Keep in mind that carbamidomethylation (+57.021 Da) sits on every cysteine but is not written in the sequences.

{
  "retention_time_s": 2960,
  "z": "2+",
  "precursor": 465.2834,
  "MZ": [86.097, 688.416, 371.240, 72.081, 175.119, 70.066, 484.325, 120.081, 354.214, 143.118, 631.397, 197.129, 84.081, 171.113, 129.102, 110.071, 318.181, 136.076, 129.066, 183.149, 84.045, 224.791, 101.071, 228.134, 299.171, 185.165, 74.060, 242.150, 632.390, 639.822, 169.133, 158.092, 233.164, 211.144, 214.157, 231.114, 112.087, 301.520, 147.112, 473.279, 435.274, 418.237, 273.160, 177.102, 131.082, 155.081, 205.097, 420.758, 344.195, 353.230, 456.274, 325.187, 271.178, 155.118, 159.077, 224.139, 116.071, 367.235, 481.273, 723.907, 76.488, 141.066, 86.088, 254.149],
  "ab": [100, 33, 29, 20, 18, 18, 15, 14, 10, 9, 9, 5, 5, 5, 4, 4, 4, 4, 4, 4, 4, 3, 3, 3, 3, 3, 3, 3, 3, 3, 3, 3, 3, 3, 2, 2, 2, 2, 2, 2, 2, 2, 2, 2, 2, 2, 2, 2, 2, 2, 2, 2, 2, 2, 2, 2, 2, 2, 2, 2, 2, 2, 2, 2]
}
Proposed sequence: AGLGFIPVR
Confidence: more likely than not
Alternative assignments: AGIGFIPVR, less likely
Observed mass: 928.552 Da
Fragment annotation under the best match: P immonium 70.066; V immonium 72.081; L/I immonium 86.097; a2 101.071; R-NH3 immonium 112.087; F immonium 120.081; b2 129.066; internal GL-CO 143.118; y1-NH3 158.092; internal PV-CO 169.133; internal GL 171.113; y1 175.119; internal GF-CO 177.102; internal IP-CO 183.149; internal PV 197.129; internal GF 205.097; internal IP 211.144; a3 214.157; b3-H2O 224.139; internal GLG 228.134; b3 242.150; a4 271.178; b4 299.171; internal LGF 318.181; y3-H2O 353.230; y3-NH3 354.214; y3 371.240; precursor-H2O++ 456.274; y4 484.325; y5 631.397; y6 688.416

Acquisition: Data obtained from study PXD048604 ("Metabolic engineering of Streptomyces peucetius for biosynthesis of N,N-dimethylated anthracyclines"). Species: Streptomyces peucetius subsp. caesius. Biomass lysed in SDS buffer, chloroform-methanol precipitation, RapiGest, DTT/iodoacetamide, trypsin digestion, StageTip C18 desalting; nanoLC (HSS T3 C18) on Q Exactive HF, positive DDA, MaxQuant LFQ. Digestion enzyme: trypsin. Spectra were acquired by HCD fragmentation; the instrument was Q Exactive HF.